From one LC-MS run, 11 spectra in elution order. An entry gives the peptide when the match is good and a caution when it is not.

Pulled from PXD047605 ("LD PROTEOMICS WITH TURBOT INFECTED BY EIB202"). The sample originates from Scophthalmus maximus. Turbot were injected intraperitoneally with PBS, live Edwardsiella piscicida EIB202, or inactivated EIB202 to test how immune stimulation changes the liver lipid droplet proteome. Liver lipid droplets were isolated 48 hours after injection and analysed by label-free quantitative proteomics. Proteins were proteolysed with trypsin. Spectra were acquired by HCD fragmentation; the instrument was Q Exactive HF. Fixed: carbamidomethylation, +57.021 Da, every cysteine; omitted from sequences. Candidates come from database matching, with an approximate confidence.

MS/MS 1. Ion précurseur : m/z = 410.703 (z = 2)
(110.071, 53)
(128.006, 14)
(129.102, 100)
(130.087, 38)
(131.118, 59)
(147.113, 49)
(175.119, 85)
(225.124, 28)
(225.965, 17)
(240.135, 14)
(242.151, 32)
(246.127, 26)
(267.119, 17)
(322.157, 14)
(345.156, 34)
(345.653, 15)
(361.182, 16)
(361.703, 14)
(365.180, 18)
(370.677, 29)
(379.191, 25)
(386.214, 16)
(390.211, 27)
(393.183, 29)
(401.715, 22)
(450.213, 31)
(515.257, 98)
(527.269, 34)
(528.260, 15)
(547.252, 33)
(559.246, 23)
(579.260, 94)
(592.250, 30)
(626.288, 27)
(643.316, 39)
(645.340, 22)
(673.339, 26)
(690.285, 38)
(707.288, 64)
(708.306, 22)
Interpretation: not identified

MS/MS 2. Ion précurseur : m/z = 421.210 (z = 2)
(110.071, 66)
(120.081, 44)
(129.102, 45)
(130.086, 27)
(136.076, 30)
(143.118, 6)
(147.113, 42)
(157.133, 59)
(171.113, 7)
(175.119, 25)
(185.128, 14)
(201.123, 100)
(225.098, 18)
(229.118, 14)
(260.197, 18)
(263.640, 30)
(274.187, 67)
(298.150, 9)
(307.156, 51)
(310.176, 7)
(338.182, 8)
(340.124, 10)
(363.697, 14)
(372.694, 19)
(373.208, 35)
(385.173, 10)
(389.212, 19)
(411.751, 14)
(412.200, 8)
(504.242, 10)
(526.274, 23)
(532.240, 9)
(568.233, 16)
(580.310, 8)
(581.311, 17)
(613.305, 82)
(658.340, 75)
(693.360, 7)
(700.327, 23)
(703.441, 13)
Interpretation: DLSHQNK (fairly confident)
Explained intensity: 50%
Ions assigned:
- 147.113: y1+
- 389.212: y3+
- 526.274: y4+
- 263.640: y4++
- 613.305: y5+
- 307.156: y5++
- 363.697: y6++
- 229.118: b2+
- 129.102: y1-H2O+
- 130.086: y1-NH3+
- 298.150: y5-H2O++
- 201.123: a2+
- 225.098: internal-SH
- 338.182: internal-LSH
- 110.071: imm. H

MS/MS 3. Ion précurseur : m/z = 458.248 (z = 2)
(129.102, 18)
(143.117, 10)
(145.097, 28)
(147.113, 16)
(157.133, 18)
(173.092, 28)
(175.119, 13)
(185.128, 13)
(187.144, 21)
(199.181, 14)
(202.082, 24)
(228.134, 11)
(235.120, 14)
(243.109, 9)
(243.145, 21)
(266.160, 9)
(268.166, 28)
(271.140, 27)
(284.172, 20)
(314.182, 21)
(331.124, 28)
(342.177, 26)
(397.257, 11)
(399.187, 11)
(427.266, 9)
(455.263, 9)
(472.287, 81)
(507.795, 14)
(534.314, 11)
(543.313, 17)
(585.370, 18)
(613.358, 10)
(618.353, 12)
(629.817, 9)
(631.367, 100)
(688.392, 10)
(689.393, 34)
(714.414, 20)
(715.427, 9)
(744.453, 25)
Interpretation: SNEIPSLR (leaning)
Ions assigned:
- 175.119: y1+
- 472.287: y4+
- 585.370: y5+
- 714.414: y6+
- 202.082: b2+
- 331.124: b3+
- 455.263: y4-NH3+
- 228.134: y4-NH3++

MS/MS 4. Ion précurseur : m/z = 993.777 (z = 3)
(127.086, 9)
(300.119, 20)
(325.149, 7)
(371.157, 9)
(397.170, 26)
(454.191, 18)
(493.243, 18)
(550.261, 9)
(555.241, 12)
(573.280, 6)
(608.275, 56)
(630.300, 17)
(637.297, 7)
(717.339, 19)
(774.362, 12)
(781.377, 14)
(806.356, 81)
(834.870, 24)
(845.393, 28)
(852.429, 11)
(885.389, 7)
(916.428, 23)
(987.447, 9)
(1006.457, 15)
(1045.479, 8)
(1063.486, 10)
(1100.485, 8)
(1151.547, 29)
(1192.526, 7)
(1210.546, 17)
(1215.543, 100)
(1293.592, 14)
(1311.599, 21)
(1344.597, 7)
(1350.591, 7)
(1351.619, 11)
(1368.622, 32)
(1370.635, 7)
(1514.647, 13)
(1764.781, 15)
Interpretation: none found

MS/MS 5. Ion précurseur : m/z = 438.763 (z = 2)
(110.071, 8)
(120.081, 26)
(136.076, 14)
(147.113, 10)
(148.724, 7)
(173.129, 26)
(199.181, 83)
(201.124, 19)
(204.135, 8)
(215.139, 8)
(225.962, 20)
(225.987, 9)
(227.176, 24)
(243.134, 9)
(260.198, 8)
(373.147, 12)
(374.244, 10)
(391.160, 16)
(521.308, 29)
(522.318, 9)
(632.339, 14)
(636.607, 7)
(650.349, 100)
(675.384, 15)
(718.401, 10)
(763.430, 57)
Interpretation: LLEFNLK (confident)
Explained intensity: 71%
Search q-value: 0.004
Ions assigned:
- 147.113: y1+
- 260.198: y2+
- 374.244: y3+
- 521.308: y4+
- 650.349: y5+
- 763.430: y6+
- 227.176: b2+
- 632.339: y5-H2O+
- 199.181: a2+
- 215.139: internal-LE-CO
- 243.134: internal-LE
- 391.160: internal-EFN
- 120.081: imm. F

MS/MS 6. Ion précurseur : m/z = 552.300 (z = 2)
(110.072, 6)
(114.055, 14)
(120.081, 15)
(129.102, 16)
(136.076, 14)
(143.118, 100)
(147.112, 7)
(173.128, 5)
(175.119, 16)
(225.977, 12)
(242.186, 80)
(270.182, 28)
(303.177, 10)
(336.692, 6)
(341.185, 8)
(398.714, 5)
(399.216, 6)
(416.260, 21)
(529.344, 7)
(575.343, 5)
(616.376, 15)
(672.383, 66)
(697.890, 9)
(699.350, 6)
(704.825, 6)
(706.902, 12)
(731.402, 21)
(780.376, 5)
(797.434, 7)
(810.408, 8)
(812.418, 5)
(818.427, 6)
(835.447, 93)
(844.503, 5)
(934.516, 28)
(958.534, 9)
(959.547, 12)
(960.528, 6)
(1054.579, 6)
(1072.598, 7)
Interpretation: unassigned

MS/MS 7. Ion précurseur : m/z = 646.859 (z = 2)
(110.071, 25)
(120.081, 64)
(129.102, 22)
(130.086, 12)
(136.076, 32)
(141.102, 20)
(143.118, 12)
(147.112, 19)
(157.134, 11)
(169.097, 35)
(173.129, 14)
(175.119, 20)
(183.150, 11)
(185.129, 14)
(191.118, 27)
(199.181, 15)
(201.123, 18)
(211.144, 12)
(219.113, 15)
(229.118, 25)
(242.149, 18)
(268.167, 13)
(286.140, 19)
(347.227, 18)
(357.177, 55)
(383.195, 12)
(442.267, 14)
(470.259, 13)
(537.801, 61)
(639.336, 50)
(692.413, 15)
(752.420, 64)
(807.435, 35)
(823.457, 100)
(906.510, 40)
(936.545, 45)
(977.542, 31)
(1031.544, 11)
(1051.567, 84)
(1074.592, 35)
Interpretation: AFPAVDLQYLR (fairly confident)
Explained intensity: 41%
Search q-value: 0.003
Ions assigned:
- 175.119: y1+
- 692.413: y5+
- 807.435: y6+
- 906.510: y7+
- 977.542: y8+
- 1074.592: y9+
- 537.801: y9++
- 219.113: b2+
- 191.118: a2+
- 268.167: internal-PAV
- 286.140: internal-AVD
- 357.177: internal-DLQ
- 383.195: internal-PAVD
- 120.081: imm. F
- 136.076: imm. Y

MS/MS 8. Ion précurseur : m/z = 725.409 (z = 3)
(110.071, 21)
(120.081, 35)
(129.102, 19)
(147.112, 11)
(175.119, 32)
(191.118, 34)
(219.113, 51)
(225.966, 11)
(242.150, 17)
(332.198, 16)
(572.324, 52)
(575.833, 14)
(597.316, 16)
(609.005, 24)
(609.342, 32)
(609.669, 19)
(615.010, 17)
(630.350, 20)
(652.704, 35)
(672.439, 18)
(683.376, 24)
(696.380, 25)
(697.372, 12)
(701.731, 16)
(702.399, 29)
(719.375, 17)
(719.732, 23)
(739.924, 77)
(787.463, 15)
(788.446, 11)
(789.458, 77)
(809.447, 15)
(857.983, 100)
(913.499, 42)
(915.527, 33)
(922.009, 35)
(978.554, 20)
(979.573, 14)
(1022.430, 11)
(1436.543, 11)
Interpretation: not identified

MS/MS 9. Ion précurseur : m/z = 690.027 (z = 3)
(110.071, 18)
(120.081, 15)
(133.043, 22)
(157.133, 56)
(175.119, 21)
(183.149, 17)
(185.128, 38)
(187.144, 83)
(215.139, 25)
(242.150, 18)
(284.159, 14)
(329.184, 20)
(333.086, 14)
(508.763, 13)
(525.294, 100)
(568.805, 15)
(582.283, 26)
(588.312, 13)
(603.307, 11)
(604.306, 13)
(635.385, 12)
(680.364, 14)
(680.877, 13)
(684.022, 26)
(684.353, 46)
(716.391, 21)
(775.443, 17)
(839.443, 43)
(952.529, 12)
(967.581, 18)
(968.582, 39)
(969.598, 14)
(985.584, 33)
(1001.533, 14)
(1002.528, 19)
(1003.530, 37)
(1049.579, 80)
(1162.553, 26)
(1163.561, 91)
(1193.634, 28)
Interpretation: QAEHLFNLVHEAYEVLR (doubtful)
Ions assigned:
- 175.119: y1+
- 508.763: y8++
- 684.022: parent-H2O+++
- 684.353: parent-NH3+++
- 110.071: imm. H
- 120.081: imm. F

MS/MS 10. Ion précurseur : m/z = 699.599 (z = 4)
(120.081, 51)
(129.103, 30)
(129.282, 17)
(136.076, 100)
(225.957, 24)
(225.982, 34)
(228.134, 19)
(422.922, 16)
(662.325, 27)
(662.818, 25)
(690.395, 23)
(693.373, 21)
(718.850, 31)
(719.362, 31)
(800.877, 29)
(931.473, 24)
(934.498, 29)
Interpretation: no reliable match

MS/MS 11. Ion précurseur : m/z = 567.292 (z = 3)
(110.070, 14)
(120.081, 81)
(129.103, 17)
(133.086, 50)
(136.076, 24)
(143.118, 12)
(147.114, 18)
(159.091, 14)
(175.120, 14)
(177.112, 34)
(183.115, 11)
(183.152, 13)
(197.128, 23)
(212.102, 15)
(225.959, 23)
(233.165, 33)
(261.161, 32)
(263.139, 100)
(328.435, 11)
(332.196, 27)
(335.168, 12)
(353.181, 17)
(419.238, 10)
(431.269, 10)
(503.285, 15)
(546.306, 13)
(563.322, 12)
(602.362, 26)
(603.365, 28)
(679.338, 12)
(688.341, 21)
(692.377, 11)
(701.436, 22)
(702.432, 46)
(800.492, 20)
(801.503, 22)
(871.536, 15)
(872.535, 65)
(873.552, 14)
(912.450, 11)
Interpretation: not identified